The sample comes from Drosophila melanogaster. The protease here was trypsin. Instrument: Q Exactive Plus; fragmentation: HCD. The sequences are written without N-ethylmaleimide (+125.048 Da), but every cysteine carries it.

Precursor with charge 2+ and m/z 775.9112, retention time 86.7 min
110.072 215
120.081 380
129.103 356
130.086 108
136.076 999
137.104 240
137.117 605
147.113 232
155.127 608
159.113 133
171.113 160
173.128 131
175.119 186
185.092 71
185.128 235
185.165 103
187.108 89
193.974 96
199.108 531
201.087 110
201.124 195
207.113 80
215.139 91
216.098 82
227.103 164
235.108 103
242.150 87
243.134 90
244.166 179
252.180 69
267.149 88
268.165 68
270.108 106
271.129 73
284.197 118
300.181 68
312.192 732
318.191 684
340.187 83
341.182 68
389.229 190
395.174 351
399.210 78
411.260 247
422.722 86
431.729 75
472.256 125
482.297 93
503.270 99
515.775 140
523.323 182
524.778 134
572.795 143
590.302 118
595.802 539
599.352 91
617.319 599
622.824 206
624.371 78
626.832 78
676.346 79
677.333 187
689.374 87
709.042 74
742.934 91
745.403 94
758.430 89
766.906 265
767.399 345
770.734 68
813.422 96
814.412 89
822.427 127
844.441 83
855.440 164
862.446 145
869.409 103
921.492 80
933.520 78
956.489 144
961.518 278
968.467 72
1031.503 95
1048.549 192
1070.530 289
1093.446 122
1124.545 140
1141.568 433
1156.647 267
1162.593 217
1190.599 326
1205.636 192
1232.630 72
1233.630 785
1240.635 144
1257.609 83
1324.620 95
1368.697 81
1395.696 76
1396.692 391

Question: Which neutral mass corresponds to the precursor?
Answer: The neutral mass is 1549.808 Da, from (m/z − 1.00728) × 2.

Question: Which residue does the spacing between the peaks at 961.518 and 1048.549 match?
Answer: Spacing 87.031 -> serine (S), residue mass 87.032.

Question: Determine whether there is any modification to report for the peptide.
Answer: Yes, this peptide carries a heavy SILAC label on R2 and a heavy SILAC label on K13.

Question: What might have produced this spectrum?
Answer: CR(+10)PLAVSVSNAYK(+8)
Match probability: 0.99
Alternatives: nothing close

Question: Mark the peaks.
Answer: 136.076 (Imm-Y), 137.117 (y1-H2O), 155.127 (y1), 284.197 (internal LAV), 300.181 (y2-H2O), 318.191 (y2), 389.229 (y3), 395.174 (b2), 422.722 (b7-H2O(2+)), 431.729 (b7(2+)), 472.256 (b8-H2O(2+)), 503.270 (y4), 515.775 (b9-H2O(2+)), 524.778 (b9(2+)), 572.795 (b10-H2O(2+)), 590.302 (y5), 617.319 (b11(2+)), 676.346 (b5), 689.374 (y6), 766.906 (p-H2O(2+)), 767.399 (p-NH3(2+)), 844.441 (b7-H2O), 862.446 (b7), 933.520 (a8), 961.518 (b8), 1048.549 (b9), 1156.647 (y11), 1162.593 (b10), 1205.636 (a11), 1233.630 (b11), 1368.697 (a12), 1396.692 (b12)

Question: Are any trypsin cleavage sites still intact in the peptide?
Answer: None.

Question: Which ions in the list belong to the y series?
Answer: y1, y2, y3, y4, y5, y6 and y11.